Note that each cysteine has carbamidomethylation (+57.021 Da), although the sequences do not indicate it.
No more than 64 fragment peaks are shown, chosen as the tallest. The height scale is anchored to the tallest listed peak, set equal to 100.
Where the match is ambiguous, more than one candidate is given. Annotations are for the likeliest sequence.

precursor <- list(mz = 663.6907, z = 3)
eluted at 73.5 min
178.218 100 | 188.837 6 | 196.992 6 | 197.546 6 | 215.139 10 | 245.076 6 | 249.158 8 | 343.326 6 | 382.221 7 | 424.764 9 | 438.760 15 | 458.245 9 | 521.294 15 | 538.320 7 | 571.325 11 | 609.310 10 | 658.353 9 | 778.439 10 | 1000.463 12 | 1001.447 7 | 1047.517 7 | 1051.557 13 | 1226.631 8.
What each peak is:
- 521.294: b(4)
- 438.760: b(6)^2
- 1000.463: y(8)
- 658.353: b(10)-NH3^2
- 1226.631: y(10)
- 382.221: b(5)^2
Plausible peptides:
1. RNIHK[GG]LLDEVFFSEK - 90%
Modifications: a diglycine remnant of ubiquitin on K5 | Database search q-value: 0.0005 | Source protein: Proteasome subunit alpha type-4 (PSMA4, P25789)

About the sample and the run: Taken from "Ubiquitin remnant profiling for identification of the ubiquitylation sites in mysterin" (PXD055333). Origin (species): Homo sapiens. Sample details: strain: HEK293T; material: cells; genotype: mysterin RING finger mutant (H4014N) overexpression; extract: K-ε-GG ubiquitin remnant peptide enrichment. Enzyme: trypsin. Spectra from Orbitrap Fusion Lumos, fragmentation method HCD.